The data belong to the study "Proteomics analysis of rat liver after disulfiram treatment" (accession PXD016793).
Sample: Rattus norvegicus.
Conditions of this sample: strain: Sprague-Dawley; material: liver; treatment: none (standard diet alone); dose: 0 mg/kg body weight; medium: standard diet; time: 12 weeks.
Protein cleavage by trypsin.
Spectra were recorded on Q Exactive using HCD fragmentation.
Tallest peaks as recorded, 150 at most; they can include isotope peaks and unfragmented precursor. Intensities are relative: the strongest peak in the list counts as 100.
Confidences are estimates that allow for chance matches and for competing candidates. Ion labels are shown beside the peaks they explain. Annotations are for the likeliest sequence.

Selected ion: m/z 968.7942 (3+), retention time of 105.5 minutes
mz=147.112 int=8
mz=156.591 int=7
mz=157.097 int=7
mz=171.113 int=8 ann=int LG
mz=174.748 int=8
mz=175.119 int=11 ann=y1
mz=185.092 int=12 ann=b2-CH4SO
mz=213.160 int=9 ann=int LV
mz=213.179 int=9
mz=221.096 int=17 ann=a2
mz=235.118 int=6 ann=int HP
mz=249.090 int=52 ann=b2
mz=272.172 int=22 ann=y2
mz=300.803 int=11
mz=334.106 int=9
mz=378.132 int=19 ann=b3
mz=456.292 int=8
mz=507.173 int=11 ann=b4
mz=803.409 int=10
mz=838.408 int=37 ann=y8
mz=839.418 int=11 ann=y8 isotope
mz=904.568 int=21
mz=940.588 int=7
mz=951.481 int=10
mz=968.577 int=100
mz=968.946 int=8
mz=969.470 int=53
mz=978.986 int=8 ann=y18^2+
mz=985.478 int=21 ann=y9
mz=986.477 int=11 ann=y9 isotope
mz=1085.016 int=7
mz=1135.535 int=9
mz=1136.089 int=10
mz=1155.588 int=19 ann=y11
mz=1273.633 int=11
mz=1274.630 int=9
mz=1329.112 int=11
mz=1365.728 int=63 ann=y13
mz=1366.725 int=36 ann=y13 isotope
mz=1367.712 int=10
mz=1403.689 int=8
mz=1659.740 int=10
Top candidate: M[Oxidation]TEEQTLVM[Oxidation]YSGHPLGLFPSSSHAPR
Estimated confidence: 0.90
Mods: oxidation on M1 and oxidation on M9
Calculated mass: 2903.3582 Da
Mass error: +0.9 ppm
Backbone bonds with an ion: 10 of 25
Protein match: Urocanate hydratase (Uroc1, D3ZIC2)
Protein's organism: Rattus norvegicus
Residues whose order the peaks leave open: M1-T2, Q5-V8, M9-H13, P14-L15, G16-L17, P19-A24